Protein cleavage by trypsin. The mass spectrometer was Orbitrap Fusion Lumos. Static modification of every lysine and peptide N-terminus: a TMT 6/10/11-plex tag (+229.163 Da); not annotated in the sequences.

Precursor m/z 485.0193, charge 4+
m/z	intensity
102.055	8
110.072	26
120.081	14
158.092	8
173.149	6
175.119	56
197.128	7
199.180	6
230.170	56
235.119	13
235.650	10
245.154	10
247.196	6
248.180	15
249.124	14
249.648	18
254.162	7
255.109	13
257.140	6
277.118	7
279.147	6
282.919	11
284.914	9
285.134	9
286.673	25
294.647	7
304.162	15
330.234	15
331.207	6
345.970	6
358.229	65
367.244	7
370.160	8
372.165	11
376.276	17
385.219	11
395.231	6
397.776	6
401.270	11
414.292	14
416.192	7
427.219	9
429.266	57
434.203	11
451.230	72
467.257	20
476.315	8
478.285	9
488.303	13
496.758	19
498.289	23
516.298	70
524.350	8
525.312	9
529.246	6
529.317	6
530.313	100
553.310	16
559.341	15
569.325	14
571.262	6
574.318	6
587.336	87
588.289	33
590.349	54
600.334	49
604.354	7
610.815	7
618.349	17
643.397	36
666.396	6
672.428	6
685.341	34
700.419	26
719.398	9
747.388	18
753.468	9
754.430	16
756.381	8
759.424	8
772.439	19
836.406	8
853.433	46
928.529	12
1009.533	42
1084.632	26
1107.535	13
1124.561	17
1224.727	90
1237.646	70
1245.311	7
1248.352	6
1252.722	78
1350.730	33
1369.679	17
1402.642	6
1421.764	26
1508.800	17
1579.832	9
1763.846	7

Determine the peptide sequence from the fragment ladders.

Since the precursor at m/z 485.0193 has charge 4+, its neutral mass is 1936.048 Da.

y series from the C-terminal end, starting value H2O + H+ (19.018):
y1 175.119: +156.101 = R
y2 304.162: +129.043 = E
y3 451.230: +147.068 = F
y4 588.289: +137.059 = H
y5 685.341: +97.052 = P
y6 756.381: +71.040 = A
y7 853.433: +97.052 = P
y8 1009.533: +156.100 = R
y9 1124.561: +115.028 = D
y10 1237.646: +113.085 = L/I
y11 1350.730: +113.084 = L/I
y12 1421.764: +71.034 = A
y13 1508.800: +87.036 = S
y14 1579.832: +71.032 = A
Delta (MH+ - last y): 357.22 = Q with the terminal +229.16

From a start of one proton (1.007), the b ions read from the N-terminal end:
b1 358.229: +357.222 = Q with the terminal +229.16
b2 429.266: +71.037 = A
b3 516.298: +87.032 = S
b4 587.336: +71.038 = A
b5 700.419: +113.083 = L/I
b7 928.529: +228.110 = a gap that could be D + L/I, or E + V, or M + P
b8 1084.632: +156.103 = R
b10 1252.722: +168.090 = a gap that could be A + P

The match is QASALIDRPAPHFER (calculated mass 1936.048 Da). The mass differences alone cannot distinguish L from I.

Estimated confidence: 99%
Fragment assignments:
m/z 102.06: imm. E
m/z 110.07: imm. H
m/z 120.08: imm. F
m/z 158.09: y1-NH3
m/z 175.12: y1
m/z 230.17: whole tag
m/z 235.12: internal PH
m/z 249.12: internal FE-CO
m/z 254.16: internal RP
m/z 257.14: internal HF-CO
m/z 277.12: internal FE
m/z 285.13: internal HF
m/z 294.65: y4++
m/z 304.16: y2
m/z 330.23: a1
m/z 358.23: b1
m/z 385.22: internal IDR
m/z 401.27: a2
m/z 427.22: y7++
m/z 429.27: b2
m/z 434.20: y3-NH3
m/z 451.23: y3
m/z 488.30: a3
m/z 496.76: y8-NH3++
m/z 498.29: b3-H2O
m/z 516.30: b3
m/z 559.34: a4
m/z 569.33: b4-H2O
m/z 571.26: y4-NH3
m/z 587.34: b4
m/z 588.29: y4
m/z 610.82: y10-NH3++
m/z 618.35: b10-NH3++
m/z 672.43: a5
m/z 685.34: y5
m/z 700.42: b5
m/z 756.38: y6
m/z 836.41: y7-NH3
m/z 853.43: y7
m/z 928.53: b7
m/z 1009.53: y8
m/z 1084.63: b8
m/z 1107.54: y9-NH3
m/z 1124.56: y9
m/z 1224.73: a10
m/z 1237.65: y10
m/z 1252.72: b10
m/z 1350.73: y11
m/z 1421.76: y12
m/z 1508.80: y13
m/z 1579.83: y14